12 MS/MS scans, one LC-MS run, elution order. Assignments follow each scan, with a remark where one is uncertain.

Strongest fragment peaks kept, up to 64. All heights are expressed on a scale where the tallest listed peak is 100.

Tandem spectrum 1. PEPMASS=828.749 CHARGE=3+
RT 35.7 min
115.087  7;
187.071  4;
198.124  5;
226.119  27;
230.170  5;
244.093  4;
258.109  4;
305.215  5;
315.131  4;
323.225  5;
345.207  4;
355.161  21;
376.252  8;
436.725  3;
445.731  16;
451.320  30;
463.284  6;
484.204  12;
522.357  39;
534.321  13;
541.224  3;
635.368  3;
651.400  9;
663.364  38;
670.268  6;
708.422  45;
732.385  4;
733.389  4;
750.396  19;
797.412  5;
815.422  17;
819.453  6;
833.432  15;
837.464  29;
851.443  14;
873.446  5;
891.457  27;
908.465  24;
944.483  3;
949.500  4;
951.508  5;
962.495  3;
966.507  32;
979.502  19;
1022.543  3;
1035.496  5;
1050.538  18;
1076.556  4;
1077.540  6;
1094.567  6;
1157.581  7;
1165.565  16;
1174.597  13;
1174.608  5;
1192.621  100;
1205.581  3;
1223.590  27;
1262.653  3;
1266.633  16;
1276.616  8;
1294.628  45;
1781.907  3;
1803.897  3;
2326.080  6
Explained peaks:
mz,ion
187.071,internal AD
198.124,internal PQ-CO
226.119,internal PQ
244.093,internal ADG
258.109,internal QE
305.215,cleaved tag
315.131,internal GAAD
355.161,internal PQE
376.252,b1
451.320,y1
463.284,b2
484.204,internal PQEE
522.357,y2
534.321,b3
541.224,internal PQEEG
635.368,a4
651.400,y3
663.364,b4
670.268,internal PQEEGE
708.422,y4
732.385,b5-H2O
750.396,b5
819.453,y5-H2O
833.432,b6-H2O
837.464,y5
851.443,b6
908.465,b7
951.508,a8
966.507,y6
979.502,b8
1022.543,a9
1050.538,b9
1076.556,y7-H2O
1077.540,y7-NH3
1094.567,y7
1165.565,b10
1174.597,y8-NH3
1262.653,y9
Best candidate: (tmtpro)-ASAESTGAADGAPQEEGEAK(tmtpro)
Conf.: 0.99

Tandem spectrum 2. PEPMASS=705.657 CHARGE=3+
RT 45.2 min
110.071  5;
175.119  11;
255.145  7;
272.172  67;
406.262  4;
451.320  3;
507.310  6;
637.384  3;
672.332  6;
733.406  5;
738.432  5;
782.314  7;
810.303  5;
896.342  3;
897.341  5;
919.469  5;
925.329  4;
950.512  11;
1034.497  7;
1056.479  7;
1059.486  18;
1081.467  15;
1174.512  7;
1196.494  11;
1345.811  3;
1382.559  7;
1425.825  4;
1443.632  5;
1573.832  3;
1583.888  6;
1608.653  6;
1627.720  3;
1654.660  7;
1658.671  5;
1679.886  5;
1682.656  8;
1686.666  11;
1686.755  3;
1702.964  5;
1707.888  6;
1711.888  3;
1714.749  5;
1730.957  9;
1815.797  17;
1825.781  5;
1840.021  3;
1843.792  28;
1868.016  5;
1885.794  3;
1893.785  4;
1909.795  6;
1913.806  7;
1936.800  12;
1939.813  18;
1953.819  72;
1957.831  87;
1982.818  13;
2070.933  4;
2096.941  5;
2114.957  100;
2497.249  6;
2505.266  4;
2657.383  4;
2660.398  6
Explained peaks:
mz,ion
175.119,y1
255.145,y2-NH3
272.172,y2
406.262,b1
507.310,b2
672.332,y6
733.406,b4
919.469,b6
1056.479,b7
1059.486,y9
1196.494,y10
1382.559,y12
1443.632,b10
1608.653,y14
1627.720,b12
1686.755,a13
1714.749,b13
1815.797,a14
1825.781,b14-H2O
1843.792,b14
2114.957,precursor
Best candidate: (tmtpro)-TTPEADDWSNPSSEPR with a sodium ion in place of a proton (+21.982 Da); the site is not settled
Conf.: 0.90

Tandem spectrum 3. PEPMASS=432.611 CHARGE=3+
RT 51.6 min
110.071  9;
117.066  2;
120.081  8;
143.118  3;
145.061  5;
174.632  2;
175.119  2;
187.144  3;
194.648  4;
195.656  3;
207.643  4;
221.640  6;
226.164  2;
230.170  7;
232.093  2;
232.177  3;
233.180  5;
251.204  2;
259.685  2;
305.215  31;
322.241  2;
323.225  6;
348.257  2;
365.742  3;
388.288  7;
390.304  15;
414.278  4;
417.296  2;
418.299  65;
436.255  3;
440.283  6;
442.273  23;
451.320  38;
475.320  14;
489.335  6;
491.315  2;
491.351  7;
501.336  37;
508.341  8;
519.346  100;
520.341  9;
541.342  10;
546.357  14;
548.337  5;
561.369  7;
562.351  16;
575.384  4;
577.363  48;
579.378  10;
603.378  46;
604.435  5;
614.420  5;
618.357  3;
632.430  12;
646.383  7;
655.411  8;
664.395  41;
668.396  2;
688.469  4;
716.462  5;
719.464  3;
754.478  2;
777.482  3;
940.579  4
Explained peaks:
mz,ion
117.066,internal SG-CO
145.061,internal SG
226.164,y1^2
305.215,cleaved tag
390.304,a1
418.299,b1
451.320,y1
491.351,a2
501.336,b2-H2O
519.346,b2
520.341,y2
577.363,y3
604.435,a3
614.420,b3-H2O
632.430,b3
646.383,y4-H2O
664.395,y4
719.464,b4
777.482,y5
Best candidate: (tmtpro)-LTISGS(-h2o)K(tmtpro)
Conf.: 0.45
Runners-up: (tmtpro)-ITISGS(-h2o)K(tmtpro) (0.45)
The sequence fits with Ile and with Leu.

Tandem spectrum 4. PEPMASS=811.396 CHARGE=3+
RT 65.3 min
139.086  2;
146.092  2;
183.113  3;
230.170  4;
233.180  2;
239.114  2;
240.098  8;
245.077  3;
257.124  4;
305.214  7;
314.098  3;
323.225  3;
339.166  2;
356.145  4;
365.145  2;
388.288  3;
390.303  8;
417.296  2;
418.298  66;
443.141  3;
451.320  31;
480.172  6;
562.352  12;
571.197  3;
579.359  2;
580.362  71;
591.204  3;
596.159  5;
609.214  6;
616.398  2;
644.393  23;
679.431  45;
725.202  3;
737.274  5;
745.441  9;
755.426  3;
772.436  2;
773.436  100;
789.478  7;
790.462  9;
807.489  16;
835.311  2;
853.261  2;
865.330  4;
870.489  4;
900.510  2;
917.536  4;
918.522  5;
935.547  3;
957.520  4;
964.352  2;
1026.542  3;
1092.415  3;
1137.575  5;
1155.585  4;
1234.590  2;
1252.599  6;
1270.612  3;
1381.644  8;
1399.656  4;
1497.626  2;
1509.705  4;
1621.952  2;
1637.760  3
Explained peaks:
mz,ion
245.077,internal ED
257.124,internal QQ
305.214,cleaved tag
356.145,internal PEE
390.303,a1
418.298,b1
451.320,y1
562.352,y2-H2O
580.362,y2
596.159,internal PSS(ph)ED
616.398,a3
644.393,b3
679.431,y3
725.202,internal PSS(ph)EDE
745.441,a4
755.426,b4-H2O
773.436,b4
789.478,y4-H2O
790.462,y4-NH3
807.489,y4
870.489,b5
917.536,y5-H2O
918.522,y5-NH3
935.547,y5
957.520,b6
1026.542,b7-H3PO4
1155.585,b8-H3PO4
1270.612,b9-H3PO4
1399.656,b10-H3PO4
1497.626,b10
Best candidate: (tmtpro)-LPEEPSS(ph)EDEQQVEK(tmtpro)
Conf.: 0.95

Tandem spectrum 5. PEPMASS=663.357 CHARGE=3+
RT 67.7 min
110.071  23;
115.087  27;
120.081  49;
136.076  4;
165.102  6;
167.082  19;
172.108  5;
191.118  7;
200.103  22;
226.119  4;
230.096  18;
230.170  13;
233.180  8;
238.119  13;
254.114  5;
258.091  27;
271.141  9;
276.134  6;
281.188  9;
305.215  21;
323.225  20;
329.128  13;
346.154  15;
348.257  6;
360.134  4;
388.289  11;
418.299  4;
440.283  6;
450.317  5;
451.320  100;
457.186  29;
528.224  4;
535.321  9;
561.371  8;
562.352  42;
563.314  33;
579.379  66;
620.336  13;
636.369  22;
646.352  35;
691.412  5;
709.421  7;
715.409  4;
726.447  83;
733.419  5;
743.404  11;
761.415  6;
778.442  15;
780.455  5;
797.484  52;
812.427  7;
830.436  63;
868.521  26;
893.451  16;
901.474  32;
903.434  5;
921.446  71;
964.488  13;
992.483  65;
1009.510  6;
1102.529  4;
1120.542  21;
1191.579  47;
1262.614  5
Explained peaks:
mz,ion
120.081,Imm-F
172.108,internal AQ-CO
200.103,internal AQ
230.096,internal PC(cam)-CO
258.091,internal PC(cam)
271.141,internal AQA
276.134,internal FQ
305.215,cleaved tag
329.128,internal PC(cam)A
360.134,internal C(cam)AQ
451.320,y1
457.186,internal PC(cam)AQ
528.224,internal PC(cam)AQA
535.321,a2
561.371,y2-H2O
562.352,y2-NH3
563.314,b2
579.379,y2
636.369,a3
646.352,b3-H2O
709.421,y3-NH3
726.447,y3
733.419,a4
743.404,b4-H2O
761.415,b4
780.455,y4-NH3
797.484,y4
868.521,y5
893.451,a5
903.434,b5-H2O
921.446,b5
964.488,a6
992.483,b6
1102.529,b7-H2O
1120.542,b7
1191.579,b8
1262.614,b9
Best candidate: (tmtpro)-E(-h2o)FTPC(cam)AQAAFQK(tmtpro)
Conf.: 0.85
Runners-up: (tmtpro)-EFT(-h2o)PC(cam)AQAAFQK(tmtpro) (0.05)
Positional isomers that this scan does not fully resolve.

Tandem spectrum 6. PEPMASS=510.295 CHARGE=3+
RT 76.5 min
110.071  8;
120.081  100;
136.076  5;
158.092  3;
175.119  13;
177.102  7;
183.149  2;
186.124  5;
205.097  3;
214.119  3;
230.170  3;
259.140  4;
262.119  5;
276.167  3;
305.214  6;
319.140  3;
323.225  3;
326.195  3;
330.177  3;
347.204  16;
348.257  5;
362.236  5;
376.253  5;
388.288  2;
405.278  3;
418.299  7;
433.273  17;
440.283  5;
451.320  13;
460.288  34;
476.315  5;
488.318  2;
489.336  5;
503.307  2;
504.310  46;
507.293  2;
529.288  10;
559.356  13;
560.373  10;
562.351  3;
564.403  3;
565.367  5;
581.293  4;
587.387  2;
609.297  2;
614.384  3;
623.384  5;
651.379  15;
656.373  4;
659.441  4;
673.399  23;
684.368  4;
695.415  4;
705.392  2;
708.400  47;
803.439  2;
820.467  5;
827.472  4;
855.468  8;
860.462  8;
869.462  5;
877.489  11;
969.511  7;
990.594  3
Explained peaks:
mz,ion
120.081,Imm-F
158.092,y1-NH3
175.119,y1
177.102,internal FG-CO
186.124,internal NV-CO
205.097,internal FG
214.119,internal NV
259.140,y2-NH3
262.119,internal FN
276.167,y2
305.214,cleaved tag
319.140,internal GFN
330.177,y3-NH3
347.204,y3
362.236,b1
405.278,a2
433.273,b2
460.288,y4
476.315,a3
504.310,b3
559.356,y5
623.384,a4
651.379,b4
656.373,y6-NH3
673.399,y6
708.400,b5
803.439,y7-NH3
820.467,y7
827.472,a6
855.468,b6
860.462,y8-NH3
877.489,y8
969.511,b7
Best candidate: (tmtpro)-GAAFGFNVIATR picked at isotope +1
Conf.: 0.99

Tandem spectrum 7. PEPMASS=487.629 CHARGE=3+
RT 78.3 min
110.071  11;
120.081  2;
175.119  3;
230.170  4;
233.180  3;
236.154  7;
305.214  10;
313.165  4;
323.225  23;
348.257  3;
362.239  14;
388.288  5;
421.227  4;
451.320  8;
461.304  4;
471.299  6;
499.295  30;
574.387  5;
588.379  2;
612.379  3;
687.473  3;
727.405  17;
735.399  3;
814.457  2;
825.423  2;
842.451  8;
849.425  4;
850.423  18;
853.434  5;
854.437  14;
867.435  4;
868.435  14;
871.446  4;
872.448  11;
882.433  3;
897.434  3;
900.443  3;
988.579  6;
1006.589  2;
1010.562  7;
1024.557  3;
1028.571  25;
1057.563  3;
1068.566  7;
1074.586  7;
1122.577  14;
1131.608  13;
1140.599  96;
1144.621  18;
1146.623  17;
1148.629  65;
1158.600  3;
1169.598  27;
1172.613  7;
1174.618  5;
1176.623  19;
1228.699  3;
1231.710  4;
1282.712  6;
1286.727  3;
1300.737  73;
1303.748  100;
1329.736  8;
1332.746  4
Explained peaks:
mz,ion
305.214,cleaved tag
362.239,b1
451.320,y1
461.304,b2
574.387,b3
687.473,b4
1010.562,b6
Best candidate: (tmtpro)-GVLLWDK(tmtpro) with a sodium ion in place of a proton (+21.982 Da) (unlocalised)
Conf.: 0.40

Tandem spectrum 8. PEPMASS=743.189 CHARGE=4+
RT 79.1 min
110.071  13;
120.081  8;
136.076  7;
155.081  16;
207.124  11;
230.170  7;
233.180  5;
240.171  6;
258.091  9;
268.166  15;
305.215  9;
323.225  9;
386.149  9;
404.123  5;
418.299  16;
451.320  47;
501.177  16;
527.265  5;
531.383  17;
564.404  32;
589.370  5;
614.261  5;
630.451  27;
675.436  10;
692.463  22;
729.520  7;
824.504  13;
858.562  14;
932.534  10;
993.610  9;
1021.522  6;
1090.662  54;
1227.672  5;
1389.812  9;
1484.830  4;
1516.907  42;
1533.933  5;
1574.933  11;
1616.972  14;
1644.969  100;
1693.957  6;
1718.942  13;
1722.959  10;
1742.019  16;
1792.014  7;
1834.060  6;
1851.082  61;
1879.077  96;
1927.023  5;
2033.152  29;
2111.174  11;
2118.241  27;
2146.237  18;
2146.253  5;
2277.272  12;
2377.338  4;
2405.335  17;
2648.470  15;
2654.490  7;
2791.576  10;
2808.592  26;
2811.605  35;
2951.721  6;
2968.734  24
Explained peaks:
mz,ion
110.071,Imm-H
136.076,Imm-Y
155.081,internal PG
268.166,internal PGI
305.215,cleaved tag
418.299,b1
451.320,y1
527.265,internal PGIMQ
531.383,b2
564.404,y2
589.370,b7^2
630.451,b3
675.436,y3-NH3
692.463,y3
729.520,b4
858.562,b5
993.610,y6
1090.662,y7
1516.907,b10
1616.972,a11
1644.969,b11
1742.019,b12
1792.014,y13
1851.082,a13
1879.077,b13
2033.152,b15
2111.174,y15
2118.241,a16
2146.237,b16
2277.272,b17
2377.338,a18
2405.335,b18
2968.734,precursor
Best candidate: (tmtpro)-LIVVEYRPLEQPHPGIMQLK(tmtpro) picked at isotope +1
Conf.: 0.99

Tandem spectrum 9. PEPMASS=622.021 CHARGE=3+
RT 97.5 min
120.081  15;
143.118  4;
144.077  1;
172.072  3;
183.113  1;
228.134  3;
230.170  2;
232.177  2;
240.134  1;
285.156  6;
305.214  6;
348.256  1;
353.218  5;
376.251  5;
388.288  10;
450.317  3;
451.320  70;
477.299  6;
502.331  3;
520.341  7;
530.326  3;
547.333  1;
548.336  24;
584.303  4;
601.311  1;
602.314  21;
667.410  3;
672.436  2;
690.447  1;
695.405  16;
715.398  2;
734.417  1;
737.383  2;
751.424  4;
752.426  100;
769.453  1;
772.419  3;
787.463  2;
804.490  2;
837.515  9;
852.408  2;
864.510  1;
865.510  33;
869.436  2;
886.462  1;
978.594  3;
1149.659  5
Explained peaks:
mz,ion
120.081,Imm-F
144.077,internal NG-CO
172.072,internal NG
228.134,internal LN
285.156,internal LNG
305.214,cleaved tag
348.256,a1
376.251,b1
451.320,y1
477.299,b2
520.341,a3
530.326,b3-H2O
548.336,b3
584.303,y2-H2O
602.314,y2
667.410,a4
695.405,b4
715.398,y3
734.417,b5-H2O
752.426,b5
772.419,y4
837.515,a6
865.510,b6
869.436,y5-NH3
886.462,y5
978.594,b7
1149.659,b9
Best candidate: (tmtpro)-ATAFGILNGLC(triox)K(tmtpro)
Conf.: 0.90

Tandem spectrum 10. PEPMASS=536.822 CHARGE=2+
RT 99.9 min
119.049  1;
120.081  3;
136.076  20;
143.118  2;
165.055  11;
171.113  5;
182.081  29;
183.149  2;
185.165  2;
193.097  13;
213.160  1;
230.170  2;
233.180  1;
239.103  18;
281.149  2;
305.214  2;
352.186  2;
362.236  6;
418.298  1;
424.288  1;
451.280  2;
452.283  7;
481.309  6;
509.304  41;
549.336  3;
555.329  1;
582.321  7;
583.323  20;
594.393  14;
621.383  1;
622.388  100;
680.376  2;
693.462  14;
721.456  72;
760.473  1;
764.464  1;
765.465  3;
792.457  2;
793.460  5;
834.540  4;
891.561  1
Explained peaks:
mz,ion
120.081,Imm-F
136.076,Imm-Y
143.118,internal IG-CO
171.113,internal IG
182.081,y1
185.165,internal LV-CO
213.160,internal LV
239.103,y2
305.214,cleaved tag
352.186,y3
362.236,b1
481.309,a2
509.304,b2
594.393,a3
622.388,b3
693.462,a4
721.456,b4
834.540,b5
891.561,b6
Best candidate: (tmtpro)-GFLVIGY
Conf.: 0.95

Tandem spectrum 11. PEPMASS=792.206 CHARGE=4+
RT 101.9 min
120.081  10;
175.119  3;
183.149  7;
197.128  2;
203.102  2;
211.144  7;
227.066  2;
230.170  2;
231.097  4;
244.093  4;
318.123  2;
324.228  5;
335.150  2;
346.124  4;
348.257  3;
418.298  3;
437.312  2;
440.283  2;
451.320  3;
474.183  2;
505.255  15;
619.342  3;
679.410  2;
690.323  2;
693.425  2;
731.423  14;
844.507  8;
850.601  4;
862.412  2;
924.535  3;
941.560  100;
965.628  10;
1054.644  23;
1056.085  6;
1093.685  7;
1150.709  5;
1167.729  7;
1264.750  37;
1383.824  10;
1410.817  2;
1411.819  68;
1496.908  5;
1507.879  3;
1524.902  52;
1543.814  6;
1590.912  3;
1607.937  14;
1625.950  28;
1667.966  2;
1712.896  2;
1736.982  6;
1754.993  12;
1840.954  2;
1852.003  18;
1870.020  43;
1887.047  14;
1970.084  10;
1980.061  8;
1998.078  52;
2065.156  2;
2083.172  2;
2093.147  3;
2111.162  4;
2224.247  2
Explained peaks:
mz,ion
120.081,Imm-F
175.119,y1
183.149,internal LP-CO
203.102,internal TE-CO
211.144,internal LP
231.097,internal TE
244.093,internal DQ
318.123,y2-NH3
324.228,internal ILP
335.150,y2
346.124,internal TED
418.298,b1
437.312,internal ILPL
474.183,internal TEDQ
505.255,y4
731.423,y6
844.507,y7
850.601,b2
924.535,y8-NH3
941.560,y8
965.628,b3
1054.644,y9
1056.085,b13^2
1093.685,b4
1150.709,b5
1167.729,y10
1264.750,b6
1383.824,a7
1410.817,y12
1411.819,b7
1496.908,a8
1507.879,b8-NH3
1524.902,b8
1607.937,b9-H2O
1625.950,b9
1736.982,b10-H2O
1754.993,b10
1852.003,b11-H2O
1870.020,b11
1970.084,a12
1980.061,b12-H2O
1998.078,b12
2083.172,a13
2093.147,b13-H2O
2111.162,b13
2224.247,b14
Best candidate: (tmtpro)-LK(tmtpro)DQGNFLTEDQILPLLLGIC(cam)R picked at isotope +1
Conf.: 0.99

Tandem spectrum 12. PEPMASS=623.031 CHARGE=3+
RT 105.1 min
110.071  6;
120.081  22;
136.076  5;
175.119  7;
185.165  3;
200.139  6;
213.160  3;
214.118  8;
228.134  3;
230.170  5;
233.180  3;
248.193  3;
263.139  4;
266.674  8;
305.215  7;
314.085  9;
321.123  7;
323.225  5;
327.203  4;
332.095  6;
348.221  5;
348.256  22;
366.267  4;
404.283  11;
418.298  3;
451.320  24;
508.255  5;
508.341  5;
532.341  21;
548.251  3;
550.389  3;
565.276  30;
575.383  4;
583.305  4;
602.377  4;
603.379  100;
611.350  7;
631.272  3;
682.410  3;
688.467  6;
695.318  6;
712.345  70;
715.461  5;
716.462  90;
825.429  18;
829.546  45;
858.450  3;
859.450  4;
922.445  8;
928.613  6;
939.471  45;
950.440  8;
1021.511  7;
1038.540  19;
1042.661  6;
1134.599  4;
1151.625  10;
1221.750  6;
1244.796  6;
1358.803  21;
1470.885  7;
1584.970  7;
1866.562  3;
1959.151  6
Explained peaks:
mz,ion
120.081,Imm-F
175.119,y1
185.165,internal LV-CO
200.139,internal NI-CO
213.160,internal LV
214.118,internal VN
228.134,internal NI
305.215,cleaved tag
321.123,y2-NH3
327.203,internal LVN
404.283,b1
508.255,y4
532.341,b2
548.251,y5-NH3
565.276,y5
575.383,a3
603.379,b3
688.467,a4
695.318,y6-NH3
712.345,y6
716.462,b4
825.429,y7
829.546,b5
922.445,y8-NH3
928.613,b6
939.471,y8
1021.511,y9-NH3
1038.540,y9
1042.661,b7
1134.599,y10-NH3
1151.625,y10
Best candidate: (tmtpro)-VQAILVNIFGGIM(diox)R
Conf.: 0.90

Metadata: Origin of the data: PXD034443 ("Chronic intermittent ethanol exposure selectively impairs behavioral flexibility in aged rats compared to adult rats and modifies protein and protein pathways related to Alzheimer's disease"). Species: Rattus norvegicus. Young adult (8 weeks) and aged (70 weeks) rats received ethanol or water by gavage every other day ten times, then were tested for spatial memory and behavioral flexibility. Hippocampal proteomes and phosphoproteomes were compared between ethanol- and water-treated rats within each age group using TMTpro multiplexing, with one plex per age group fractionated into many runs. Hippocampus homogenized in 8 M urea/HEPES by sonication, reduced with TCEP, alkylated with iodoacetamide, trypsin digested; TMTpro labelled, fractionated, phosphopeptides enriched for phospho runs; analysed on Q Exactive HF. The digestion used trypsin. For these measurements the instrument was Q Exactive HF.